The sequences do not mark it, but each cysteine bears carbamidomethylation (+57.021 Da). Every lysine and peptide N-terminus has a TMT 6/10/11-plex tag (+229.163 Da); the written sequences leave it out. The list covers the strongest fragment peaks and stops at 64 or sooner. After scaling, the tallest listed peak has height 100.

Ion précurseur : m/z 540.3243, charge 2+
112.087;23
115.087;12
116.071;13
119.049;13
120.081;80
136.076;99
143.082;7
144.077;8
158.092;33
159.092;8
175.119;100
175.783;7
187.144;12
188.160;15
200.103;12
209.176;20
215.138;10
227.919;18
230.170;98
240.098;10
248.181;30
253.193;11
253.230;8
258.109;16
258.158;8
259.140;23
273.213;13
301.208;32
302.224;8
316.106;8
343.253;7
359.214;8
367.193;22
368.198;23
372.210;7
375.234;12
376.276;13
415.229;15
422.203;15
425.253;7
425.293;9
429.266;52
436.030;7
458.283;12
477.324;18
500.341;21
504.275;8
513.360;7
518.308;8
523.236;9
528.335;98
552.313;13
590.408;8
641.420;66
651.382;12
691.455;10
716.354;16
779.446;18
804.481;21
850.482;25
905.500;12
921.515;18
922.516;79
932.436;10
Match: AQVIYTR (99%)
Chemical formula: C46[13C]4H83N12[15N]O13
Monoisotopic mass: 1078.6338 Da
Explained intensity: 52%
Peak identities: 175.119 (y1) | 552.313 (y4) | 651.382 (y5) | 779.446 (y6) | 301.208 (b1) | 429.266 (b2) | 528.335 (b3) | 641.420 (b4) | 804.481 (b5) | 158.092 (y1-NH3) | 258.158 (y2-H2O) | 259.140 (y2-NH3) | 422.203 (y3-NH3) | 273.213 (a1) | 500.341 (a3) | 112.087 (imm R-NH3) | 136.076 (imm Y) | 230.170 (tag ion)

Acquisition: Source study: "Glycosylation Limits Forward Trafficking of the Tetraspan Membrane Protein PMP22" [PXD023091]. The sample comes from Homo sapiens. The sample: strain: HEK293; material: cell lysate; treatment: anti-myc co-immunoprecipitation (PMP22 bait); extract: anti-myc immunoprecipitate; method: TMT 6-plex, MudPIT LC-MS/MS. Peptides were produced with trypsin as the protease. Dissociation method: HCD.